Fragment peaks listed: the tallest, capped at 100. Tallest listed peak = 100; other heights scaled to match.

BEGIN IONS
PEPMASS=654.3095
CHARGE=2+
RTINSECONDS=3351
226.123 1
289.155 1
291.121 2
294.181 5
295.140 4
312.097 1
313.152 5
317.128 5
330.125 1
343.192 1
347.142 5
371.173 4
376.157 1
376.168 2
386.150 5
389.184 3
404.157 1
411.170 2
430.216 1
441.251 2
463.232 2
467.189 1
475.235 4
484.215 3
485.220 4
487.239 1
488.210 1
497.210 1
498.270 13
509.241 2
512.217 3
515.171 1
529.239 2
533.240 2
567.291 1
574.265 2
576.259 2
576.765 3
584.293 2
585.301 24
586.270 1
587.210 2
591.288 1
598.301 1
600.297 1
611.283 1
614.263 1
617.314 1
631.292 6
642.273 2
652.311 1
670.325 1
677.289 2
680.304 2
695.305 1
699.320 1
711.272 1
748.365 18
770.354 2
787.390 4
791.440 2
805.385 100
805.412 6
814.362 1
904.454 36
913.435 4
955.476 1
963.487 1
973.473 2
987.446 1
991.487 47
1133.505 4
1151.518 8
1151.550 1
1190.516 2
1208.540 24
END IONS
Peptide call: VGC(+57.02)SVGYSGFFK (prob. 0.99)
Molecular formula: C60H86N14O17S
Error: +2.2 ppm
Cleavages seen: 10 of 11
Stretches of unproven order: F11-K12
Marked peaks: 294.181 [y2 +FK], 441.251 [y3 +F], 498.270 [y4 +G], 585.301 [y5 +S], 748.365 [y6 +Y], 805.385 [y7 +G], 904.454 [y8 +V], 991.487 [y9 +S], 1151.518 [y10 +C(+57.02)], 576.259 [y10^2], 1208.540 [y11 +G], 317.128 [b3 +VGC(+57.02)], 404.157 [b4 +S], 567.291 [y5-18], 973.473 [y9-18], 487.239 [y9-18^2], 1133.505 [y10-18], 386.150 [b4-18], 485.220 [b5-18], 576.765 [y10^2 isotope]

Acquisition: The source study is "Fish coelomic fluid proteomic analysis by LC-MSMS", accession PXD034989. The protease used was trypsin. Which instrument? timsTOF Pro.